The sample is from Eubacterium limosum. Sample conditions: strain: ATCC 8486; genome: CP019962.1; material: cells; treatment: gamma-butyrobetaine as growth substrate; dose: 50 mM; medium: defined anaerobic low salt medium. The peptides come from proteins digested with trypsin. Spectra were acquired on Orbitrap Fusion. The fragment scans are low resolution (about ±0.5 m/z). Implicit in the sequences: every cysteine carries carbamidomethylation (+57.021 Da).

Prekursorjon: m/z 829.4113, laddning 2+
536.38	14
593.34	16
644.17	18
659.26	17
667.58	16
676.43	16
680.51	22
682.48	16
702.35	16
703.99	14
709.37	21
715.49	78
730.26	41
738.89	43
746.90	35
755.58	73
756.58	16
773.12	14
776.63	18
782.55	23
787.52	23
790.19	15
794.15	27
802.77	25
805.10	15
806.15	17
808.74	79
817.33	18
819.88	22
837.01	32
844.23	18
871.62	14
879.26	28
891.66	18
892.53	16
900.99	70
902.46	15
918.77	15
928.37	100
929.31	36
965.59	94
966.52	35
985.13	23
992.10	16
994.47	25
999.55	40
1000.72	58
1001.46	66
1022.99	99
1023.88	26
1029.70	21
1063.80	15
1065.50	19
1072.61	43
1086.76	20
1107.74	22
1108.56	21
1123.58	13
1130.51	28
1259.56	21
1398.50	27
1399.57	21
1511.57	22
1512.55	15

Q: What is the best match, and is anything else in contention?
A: AVDIEMAGDYGYIIK
Confidence in the match: confident, 99%

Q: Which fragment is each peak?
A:
- y8+, 928.37
- b7+, 730.26
- y9+, 999.55
- y8+ iso1, 929.31
- y10+, 1130.51
- b13+, 1398.50
- b14+, 1511.57
- b13+ iso1, 1399.57
- y11+, 1259.56
- b10+, 1065.50
- b6+, 659.26
- y5+, 593.34
- b9+, 902.46
- b14+ iso1, 1512.55
- y4+, 536.38
- y7+, 871.62

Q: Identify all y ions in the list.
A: y4, y5, y7, y8, y9, y10 and y11.